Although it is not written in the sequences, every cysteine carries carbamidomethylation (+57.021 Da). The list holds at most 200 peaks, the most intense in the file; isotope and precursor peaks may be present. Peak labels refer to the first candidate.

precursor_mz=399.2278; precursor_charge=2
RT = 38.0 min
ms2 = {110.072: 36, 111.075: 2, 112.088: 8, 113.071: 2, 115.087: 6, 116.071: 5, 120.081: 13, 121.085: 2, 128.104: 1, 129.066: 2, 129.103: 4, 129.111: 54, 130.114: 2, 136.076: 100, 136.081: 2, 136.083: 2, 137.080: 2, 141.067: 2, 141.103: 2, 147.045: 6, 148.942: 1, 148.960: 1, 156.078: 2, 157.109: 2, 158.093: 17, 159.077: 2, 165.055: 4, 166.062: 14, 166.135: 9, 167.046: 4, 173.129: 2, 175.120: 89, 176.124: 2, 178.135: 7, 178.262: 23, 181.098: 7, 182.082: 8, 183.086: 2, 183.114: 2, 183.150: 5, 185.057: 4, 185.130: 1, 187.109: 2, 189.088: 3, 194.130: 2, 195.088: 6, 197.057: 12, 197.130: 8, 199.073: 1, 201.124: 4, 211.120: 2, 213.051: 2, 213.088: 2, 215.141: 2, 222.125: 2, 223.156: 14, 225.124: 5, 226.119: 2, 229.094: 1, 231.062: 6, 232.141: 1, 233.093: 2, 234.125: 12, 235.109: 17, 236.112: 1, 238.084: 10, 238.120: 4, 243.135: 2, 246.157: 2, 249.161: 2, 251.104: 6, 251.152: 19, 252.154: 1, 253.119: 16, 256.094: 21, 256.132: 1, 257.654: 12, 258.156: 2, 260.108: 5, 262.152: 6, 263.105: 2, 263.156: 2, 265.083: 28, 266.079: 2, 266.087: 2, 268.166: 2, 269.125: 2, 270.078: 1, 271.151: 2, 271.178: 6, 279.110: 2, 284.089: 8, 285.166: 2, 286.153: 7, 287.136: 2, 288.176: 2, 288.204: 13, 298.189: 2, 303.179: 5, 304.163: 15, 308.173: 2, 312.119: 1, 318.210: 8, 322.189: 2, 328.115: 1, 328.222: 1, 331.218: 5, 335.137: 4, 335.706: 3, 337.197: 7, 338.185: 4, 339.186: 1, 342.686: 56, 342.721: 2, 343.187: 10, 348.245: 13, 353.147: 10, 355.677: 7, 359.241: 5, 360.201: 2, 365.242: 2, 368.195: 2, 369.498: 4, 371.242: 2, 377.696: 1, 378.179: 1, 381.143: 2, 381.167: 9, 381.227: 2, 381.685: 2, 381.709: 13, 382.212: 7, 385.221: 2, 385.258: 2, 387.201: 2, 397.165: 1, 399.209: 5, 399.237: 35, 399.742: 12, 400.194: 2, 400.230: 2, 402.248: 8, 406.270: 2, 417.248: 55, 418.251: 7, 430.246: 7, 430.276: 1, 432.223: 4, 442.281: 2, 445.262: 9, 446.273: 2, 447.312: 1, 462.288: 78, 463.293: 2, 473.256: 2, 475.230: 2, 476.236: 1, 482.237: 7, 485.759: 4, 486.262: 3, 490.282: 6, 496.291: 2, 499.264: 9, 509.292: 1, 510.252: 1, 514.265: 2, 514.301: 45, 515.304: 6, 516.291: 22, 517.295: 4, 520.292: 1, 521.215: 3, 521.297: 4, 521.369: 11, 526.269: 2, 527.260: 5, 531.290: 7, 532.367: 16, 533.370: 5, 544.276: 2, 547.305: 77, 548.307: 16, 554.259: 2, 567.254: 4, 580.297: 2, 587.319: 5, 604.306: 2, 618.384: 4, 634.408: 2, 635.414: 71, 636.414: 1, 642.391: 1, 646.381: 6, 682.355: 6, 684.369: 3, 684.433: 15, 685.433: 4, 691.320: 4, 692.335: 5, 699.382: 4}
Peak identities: 175.12 y(1) +R; 288.20 y(2) +I; 359.24 y(3) +A; 490.28 y(4) +M; 547.31 y(5) +G; 684.37 y(6) +H; 342.69 y(6)^2+; 251.15 b(2) +LH; 308.17 b(3) +G; 510.25 b(5) +MA; 157.11 y(1)-H2O; 158.09 y(1)-NH3; 271.18 y(2)-NH3; 473.26 y(4)-NH3; 223.16 a(2); 260.11 int(GMA); 397.17 int(HGMA); 110.07 imm(H); 112.09 imm(R-NH3); 111.08 imm(H) 13C; 176.12 y(1) 13C; 252.15 b(2) 13C; 343.19 y(6)^2+ 13C; 548.31 y(5) 13C
Assignment: LHGMAIR
ID confidence: almost certain, 99%
Mods: none | Theoretical neutral mass: 796.4378 Da | Intensity explained: 24% | Protein: Galactosyltransferase protein (lpcA, Q2K5X3) | Protein positions: 89-95 | Neutral mass: 796.441 Da | Order not shown by the fragments: none

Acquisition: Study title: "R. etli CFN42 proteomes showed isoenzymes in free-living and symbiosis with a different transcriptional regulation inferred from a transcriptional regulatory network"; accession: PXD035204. The sample is from Rhizobium etli CFN 42. Sample conditions: strain: CFN42; material: bacteroids from root nodules; setting: symbiosis with Phaseolus vulgaris; time: 18 days post-inoculation. The protease used was trypsin. The instrument was LTQ, and the fragmentation method was HCD.